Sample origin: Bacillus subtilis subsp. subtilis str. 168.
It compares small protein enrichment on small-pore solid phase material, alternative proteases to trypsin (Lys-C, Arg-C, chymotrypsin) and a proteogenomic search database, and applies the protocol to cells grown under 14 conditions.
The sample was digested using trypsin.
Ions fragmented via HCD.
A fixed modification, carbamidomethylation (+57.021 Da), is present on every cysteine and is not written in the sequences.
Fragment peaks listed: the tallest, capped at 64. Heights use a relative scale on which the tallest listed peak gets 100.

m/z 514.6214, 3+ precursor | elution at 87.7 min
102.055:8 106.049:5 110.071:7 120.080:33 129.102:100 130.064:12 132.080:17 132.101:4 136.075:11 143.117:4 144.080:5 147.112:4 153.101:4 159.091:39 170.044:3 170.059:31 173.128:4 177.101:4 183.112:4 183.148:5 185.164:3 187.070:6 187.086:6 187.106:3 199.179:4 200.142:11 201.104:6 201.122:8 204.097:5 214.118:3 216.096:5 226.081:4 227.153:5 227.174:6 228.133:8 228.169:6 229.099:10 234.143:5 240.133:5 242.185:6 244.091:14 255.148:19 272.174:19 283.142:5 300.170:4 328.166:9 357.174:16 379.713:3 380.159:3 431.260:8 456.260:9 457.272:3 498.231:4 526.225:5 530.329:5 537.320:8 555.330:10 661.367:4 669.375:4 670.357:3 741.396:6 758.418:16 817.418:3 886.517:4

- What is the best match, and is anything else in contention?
  WLNELKPMVKVNA (confident)

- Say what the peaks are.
  102.055 → imm(E)
159.091 → imm(W)
187.070 → y2-NH3
204.097 → y2
272.174 → a2
300.170 → b2
328.166 → internal PMV
357.174 → internal LNE
379.713 → y7^2
431.260 → y4
456.260 → internal KPMV
526.225 → b4-NH3
530.329 → y5
555.330 → internal PMVKV
661.367 → y6
669.375 → y12-H2O^2
741.396 → y7-NH3
758.418 → y7
886.517 → y8

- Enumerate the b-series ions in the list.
  b2.

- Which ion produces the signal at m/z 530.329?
  m/z 530.329 is y5: the last 5 residues (VKVNA), charge 1+.

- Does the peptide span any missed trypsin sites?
  The sequence shows 1: after K10.

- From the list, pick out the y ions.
  y2, y4, y5, y6, y7 and y8.